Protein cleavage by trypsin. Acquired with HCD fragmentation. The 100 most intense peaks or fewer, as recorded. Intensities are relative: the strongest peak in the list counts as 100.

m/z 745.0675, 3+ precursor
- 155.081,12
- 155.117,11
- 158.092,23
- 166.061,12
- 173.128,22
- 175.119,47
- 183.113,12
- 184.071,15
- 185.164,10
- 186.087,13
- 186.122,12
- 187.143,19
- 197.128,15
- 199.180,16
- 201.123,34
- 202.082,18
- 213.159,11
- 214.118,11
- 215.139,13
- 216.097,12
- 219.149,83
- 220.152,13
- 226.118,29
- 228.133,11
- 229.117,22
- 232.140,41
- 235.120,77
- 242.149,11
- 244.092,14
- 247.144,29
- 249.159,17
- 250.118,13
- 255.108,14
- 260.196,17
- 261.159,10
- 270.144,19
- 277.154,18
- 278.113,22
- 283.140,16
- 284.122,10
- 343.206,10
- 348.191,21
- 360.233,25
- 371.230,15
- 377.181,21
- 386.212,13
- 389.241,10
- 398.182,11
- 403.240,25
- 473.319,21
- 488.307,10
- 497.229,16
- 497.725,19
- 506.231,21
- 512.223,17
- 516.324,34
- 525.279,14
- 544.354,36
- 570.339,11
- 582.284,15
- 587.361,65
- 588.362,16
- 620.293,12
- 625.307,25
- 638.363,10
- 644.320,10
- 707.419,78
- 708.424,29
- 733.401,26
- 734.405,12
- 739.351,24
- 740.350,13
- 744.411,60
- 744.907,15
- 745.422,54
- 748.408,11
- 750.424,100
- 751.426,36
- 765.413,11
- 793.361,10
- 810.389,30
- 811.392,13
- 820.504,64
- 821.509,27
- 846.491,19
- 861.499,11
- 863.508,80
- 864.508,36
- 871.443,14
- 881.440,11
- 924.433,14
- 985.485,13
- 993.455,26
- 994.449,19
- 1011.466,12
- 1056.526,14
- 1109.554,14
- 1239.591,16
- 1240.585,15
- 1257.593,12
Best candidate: K[+57.0215]NPQLQDLDIFVNYVEIK (prob. 25%); alternatively [+57.0215]-KNPQLQDLDIFVNYVEIK (prob. 10%); alternatively other (prob. 65%)
These differ only in where the modification sits.
Fragment ions, taking the likeliest candidate: 260.196 y2, 283.140 b2-NH3, 371.230 y3-H2O, 1109.554 b9, 525.279 b4, 881.440 b7, 765.413 y6, 748.408 b6-H2O, 488.307 y4, 389.241 y3, 638.363 b5